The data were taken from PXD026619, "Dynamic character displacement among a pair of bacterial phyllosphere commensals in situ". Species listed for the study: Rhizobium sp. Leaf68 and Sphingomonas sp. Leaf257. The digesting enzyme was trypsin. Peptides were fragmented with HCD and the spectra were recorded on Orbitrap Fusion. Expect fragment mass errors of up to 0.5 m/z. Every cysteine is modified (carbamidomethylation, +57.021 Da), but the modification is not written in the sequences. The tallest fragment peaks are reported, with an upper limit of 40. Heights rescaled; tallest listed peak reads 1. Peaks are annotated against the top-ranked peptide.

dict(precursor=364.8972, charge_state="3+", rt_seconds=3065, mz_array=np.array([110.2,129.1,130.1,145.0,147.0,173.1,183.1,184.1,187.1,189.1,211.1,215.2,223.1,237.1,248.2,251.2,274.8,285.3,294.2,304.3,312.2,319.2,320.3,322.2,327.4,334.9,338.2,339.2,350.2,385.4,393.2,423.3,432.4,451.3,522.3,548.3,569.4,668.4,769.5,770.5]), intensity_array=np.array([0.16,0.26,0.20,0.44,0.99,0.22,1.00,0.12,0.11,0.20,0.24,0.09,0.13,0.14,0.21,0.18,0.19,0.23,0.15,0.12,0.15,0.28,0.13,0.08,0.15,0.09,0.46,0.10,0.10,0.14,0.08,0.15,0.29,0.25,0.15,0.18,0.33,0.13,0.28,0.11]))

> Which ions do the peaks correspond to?
147.0  y1 +K
248.2  y2 +T
319.2  y3 +A
432.4  y4 +I
569.4  y5 +H
285.3  y5++
668.4  y6 +V
334.9  y6++
769.5  y7 +T
385.4  y7++
211.1  b2 +LP
423.3  b8++
129.1  y1-H2O
322.2  b6-H2O++
183.1  a2
110.2  immonium H
770.5  y7 iso1

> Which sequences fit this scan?
LPITVHIATK 0.99

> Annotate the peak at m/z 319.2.
At m/z 319.2: y3, corresponding to the last 3 residues (ATK), charge 1+.

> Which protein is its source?
FdhF/YdeP family oxidoreductase (HKX05_07775, A0A7Y7QSN9, Sphingomonas sanguinis), residues 486 to 495 (not unique: other genes encoding it, 4).

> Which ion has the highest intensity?
m/z 183.1 is assigned as a2, that is, the first 2 residues (LP), charge 1+, minus CO.

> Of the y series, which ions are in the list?
y1, y2, y3, y4, y5, y6 and y7.